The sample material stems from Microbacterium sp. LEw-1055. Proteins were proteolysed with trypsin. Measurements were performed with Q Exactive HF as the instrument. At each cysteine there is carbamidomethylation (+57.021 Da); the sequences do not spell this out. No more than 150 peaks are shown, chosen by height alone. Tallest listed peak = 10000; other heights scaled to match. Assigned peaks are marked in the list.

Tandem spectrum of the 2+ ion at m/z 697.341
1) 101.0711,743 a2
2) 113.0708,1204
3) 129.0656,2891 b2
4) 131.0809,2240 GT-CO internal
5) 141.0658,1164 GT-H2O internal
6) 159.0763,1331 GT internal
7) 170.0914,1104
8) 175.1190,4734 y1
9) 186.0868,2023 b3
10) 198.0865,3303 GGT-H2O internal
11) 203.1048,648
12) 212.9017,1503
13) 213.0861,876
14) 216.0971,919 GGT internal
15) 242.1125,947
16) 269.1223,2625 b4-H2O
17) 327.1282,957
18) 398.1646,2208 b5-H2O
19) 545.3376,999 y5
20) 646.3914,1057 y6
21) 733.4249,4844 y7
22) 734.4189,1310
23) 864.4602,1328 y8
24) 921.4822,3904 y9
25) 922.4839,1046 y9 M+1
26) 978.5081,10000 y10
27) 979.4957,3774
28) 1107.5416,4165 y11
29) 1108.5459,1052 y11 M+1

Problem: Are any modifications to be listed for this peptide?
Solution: The answer is no.

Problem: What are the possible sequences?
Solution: AGGTEGGMSTGTVLR, 99%